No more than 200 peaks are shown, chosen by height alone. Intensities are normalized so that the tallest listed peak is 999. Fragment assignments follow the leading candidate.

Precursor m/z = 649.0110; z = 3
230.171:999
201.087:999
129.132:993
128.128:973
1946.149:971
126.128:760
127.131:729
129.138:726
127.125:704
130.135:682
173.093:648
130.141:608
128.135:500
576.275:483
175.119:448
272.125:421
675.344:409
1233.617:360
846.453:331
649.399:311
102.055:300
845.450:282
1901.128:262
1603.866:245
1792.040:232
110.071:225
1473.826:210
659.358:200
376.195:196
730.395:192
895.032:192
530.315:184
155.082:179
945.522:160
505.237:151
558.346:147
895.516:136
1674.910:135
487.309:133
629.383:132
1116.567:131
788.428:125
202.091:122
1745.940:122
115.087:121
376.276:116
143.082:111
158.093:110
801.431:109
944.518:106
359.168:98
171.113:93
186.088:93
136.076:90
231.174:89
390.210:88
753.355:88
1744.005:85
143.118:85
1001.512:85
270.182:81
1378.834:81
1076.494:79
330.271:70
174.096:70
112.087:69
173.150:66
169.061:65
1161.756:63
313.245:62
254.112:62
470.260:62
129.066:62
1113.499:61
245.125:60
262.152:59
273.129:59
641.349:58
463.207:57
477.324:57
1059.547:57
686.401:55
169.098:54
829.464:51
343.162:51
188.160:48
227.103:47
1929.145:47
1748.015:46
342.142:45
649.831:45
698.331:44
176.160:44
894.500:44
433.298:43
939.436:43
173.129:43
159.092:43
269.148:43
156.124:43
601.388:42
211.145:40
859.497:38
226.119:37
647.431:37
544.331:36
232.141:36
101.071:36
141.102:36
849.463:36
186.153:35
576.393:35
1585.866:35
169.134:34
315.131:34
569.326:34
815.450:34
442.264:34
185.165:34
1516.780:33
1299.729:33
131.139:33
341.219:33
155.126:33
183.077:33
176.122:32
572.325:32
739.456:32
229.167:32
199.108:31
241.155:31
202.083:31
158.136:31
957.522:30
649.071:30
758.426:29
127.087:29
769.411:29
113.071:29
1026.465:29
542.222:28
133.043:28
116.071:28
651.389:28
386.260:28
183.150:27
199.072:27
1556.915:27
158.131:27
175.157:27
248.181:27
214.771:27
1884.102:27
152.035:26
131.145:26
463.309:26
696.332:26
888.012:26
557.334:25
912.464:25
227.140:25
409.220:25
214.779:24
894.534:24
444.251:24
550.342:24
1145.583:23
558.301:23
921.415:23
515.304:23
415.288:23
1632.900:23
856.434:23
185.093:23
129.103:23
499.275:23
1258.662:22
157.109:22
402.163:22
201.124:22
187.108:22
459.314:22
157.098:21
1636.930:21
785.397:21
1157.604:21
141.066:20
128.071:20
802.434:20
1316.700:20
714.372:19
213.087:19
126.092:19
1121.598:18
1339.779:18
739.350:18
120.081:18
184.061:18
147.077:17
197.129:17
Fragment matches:
175.119  y1
262.152  y2
376.195  y3
505.237  y4
576.275  y5
675.344  y6
788.428  y7
845.450  y8
944.518  y9
1059.547  y10
1116.567  y11
1473.826  y12
201.087  b2
272.125  b3
343.162  b4
829.464  b6
1001.512  b8
1157.604  b10
157.109  y1-H2O
158.093  y1-NH3
245.125  y2-NH3
359.168  y3-NH3
183.077  b2-H2O
254.112  b3-H2O
173.093  a2
270.182  internal-VGL
315.131  internal-AEN
341.219  internal-GLVA
402.163  internal-AENS
530.315  internal-K[TMT6plex]GD
544.331  internal-EK[TMT6plex]G
558.346  internal-AEK[TMT6plex]
629.383  internal-AAEK[TMT6plex]
659.358  internal-EK[TMT6plex]GD
102.055  E immonium
112.087  R-NH3 immonium
230.171  intact tag
126.128  tag reporter
127.125  tag reporter
127.131  tag reporter
128.128  tag reporter
128.135  tag reporter
129.132  tag reporter
129.138  tag reporter
130.135  tag reporter
130.141  tag reporter
131.139  tag reporter
131.145  tag reporter
174.096  a2 13C
176.122  y1 13C
202.091  b2 13C
231.174  intact tag 13C
273.129  b3 13C
Top candidate: AEAAEK[TMT6plex]GDVGLVAENSR
How sure: near certain
Modified residues: a TMT 6/10/11-plex tag on K6
Theoretical neutral mass: 1944.0115 Da
Matched intensity: 61%
Backbone bonds with an ion: 15 of 16
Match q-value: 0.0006
Species: Homo sapiens

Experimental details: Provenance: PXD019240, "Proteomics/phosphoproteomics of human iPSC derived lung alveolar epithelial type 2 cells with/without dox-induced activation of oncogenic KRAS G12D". The sample was taken from Homo sapiens. Sample conditions: strain: iPSC line with NKX2-1 GFP and SFTPC tdTomato reporters; material: iPSC-derived alveolar epithelial type 2 cells; genotype: doxycycline-inducible KRAS G12D in AAVS1; extract: whole proteome; tmt mix: doxycycline vs vehicle. Peptides were produced with trypsin as the protease. Measured on Q Exactive HF-X. The software merged each recognised isotope cluster into one peak at charge 1.